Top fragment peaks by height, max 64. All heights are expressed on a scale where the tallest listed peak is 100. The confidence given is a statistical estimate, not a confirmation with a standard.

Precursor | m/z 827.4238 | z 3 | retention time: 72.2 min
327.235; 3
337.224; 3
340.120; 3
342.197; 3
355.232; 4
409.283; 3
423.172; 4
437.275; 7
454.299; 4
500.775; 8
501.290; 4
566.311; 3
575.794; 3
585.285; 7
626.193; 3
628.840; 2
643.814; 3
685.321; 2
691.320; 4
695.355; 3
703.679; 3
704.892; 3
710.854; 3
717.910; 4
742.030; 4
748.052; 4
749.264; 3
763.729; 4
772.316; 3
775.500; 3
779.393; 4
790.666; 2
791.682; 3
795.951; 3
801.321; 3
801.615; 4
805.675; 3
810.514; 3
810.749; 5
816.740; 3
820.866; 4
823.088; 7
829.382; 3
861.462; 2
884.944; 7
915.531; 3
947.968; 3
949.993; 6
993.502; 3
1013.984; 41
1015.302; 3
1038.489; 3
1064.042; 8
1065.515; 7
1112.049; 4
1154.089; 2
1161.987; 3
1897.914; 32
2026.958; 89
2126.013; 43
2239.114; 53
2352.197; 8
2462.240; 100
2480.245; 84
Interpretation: QLLVEENPRPGC(+57.02)SPLTWDQLK (prob. 0.90)
Modified residues: carbamidomethylation on C12; Theoretical neutral mass: 2479.2529 Da; Intensity explained: 61%; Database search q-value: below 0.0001; Protein's organism: Bos taurus; Order taken from the database: N7-P8, R9-S13, P14-K21
Labelled peaks:
500.775: y8++
779.393: y13++
884.944: y15++ +NP
1897.914: y16 +E
2026.958: y17 +E
1013.984: y17++
2126.013: y18 +V
2239.114: y19 +L
2352.197: y20 +L
355.232: b3 +QLL
454.299: b4 +V
643.814: y11-H2O++
337.224: b3-H2O
437.275: b4-NH3
566.311: b5-NH3
695.355: b6-NH3
1038.489: b18-NH3++
327.235: a3
2480.245: precursor

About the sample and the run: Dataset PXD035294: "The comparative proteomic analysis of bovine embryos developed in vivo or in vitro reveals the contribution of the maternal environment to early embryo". Organism: Bos taurus. The study compares the proteome of bovine embryos developed in vivo (recovered from superovulated, inseminated donors) with embryos produced in vitro, to assess the maternal contribution to early development. Pools of 4 grade-1 embryos at five stages (4-6 cell, 8-12 cell, morula, compact morula, blastocyst) were analysed by label-free quantitative nanoLC-MS/MS, with 3-4 pools per origin and stage. Peptides were produced with trypsin as the protease. The measurements were made on timsTOF.